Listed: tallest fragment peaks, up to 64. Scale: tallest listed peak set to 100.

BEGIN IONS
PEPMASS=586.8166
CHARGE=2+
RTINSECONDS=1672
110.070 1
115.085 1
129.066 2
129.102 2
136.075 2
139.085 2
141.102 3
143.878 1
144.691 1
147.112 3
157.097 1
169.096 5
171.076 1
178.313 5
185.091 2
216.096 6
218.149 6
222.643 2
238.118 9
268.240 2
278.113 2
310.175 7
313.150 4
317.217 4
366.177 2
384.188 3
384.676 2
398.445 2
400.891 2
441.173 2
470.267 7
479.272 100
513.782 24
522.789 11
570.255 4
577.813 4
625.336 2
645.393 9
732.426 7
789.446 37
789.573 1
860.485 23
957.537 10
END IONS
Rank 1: AGSPAGSGSALVAK
Reliability: near certain
Modifications: none | Formula: C49H85N15O18 | Precursor mass error: -0.9 ppm | Matched intensity: 84% | Bonds covered: 9 of 13 | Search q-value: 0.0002
Matched peaks: 129.066 [b2], 129.102 [y1-H2O], 141.102 [internal PA-CO], 147.112 [y1], 157.097 [internal SP-CO], 169.096 [internal PA], 185.091 [internal SP], 216.096 [b3], 218.149 [y2], 313.150 [b4], 317.217 [y3], 366.177 [b5-H2O], 384.188 [b5], 470.267 [y11-H2O²⁺], 479.272 [y11²⁺], 513.782 [y12-H2O²⁺], 522.789 [y12²⁺], 577.813 [parent-H2O²⁺], 645.393 [y7], 732.426 [y8], 789.446 [y9], 860.485 [y10], 957.537 [y11]

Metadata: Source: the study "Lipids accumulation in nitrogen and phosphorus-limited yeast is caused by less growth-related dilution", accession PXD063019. Organisms in this study: Yarrowia lipolytica and Rhodotorula toruloides. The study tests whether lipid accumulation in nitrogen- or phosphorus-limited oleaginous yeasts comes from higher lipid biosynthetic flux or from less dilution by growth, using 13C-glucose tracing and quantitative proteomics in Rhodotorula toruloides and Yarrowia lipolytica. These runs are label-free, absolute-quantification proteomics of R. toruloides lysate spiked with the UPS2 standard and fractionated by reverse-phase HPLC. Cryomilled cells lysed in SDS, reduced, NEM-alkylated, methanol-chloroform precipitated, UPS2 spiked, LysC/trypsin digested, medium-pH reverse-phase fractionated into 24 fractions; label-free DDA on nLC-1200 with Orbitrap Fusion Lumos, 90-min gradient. Conditions of this sample: strain: IFO0880; material: cells; method: label-free data-dependent acquisition, Orbitrap Fusion Lumos. The enzyme used for digestion was trypsin. MS/MS fragmentation: HCD.